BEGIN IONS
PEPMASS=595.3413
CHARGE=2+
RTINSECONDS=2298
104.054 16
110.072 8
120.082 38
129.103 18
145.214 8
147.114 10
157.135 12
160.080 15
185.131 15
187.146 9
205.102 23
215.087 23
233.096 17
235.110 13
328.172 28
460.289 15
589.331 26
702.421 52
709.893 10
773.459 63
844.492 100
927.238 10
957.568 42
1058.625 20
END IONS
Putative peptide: MTLAALEATLR
Probability correct: 99%
Mods: none
Mass error: +12.1 ppm
Cleavages seen: 7 of 10
Peak labels: 104.054 imm(M), 157.135 LA-CO internal, 185.131 LA internal, 205.102 a2, 215.087 b2-H2O, 233.096 b2, 328.172 b3-H2O, 460.289 y4, 589.331 y5, 702.421 y6, 773.459 y7, 844.492 y8, 957.568 y9, 1058.625 y10

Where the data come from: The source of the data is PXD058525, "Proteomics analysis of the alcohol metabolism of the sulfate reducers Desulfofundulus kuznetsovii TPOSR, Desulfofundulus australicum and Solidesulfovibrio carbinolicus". Proteolysis was carried out with trypsin. Instrument: Orbitrap Exploris 480, HCD.